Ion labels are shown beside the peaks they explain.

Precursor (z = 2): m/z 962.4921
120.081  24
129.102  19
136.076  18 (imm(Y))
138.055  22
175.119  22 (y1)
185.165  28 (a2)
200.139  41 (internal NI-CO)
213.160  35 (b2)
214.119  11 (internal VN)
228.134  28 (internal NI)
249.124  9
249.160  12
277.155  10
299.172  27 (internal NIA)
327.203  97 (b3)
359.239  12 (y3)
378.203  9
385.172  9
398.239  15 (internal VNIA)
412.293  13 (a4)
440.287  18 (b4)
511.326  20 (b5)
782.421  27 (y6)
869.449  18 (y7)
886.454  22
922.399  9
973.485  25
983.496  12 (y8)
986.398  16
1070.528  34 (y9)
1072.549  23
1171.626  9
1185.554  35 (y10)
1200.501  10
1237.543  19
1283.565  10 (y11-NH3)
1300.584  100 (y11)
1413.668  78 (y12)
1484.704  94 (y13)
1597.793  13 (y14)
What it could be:
  LVNIAIDDSNSPYYALR (prob. 99%)
PTMs: none; Molecular formula: C86H134N22O28; Monoisotopic mass: 1922.9738 Da; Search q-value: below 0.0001; Measured neutral mass: 1922.970 Da; Order not shown by the fragments: L1-V2, P12-Y14, A15-L16

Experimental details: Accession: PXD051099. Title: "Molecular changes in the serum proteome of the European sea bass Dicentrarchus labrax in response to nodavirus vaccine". The sample originates from Dicentrarchus labrax. Recorded for this sample: material: blood serum. Digestion of the proteins employed trypsin. Measured on Orbitrap Exploris 480.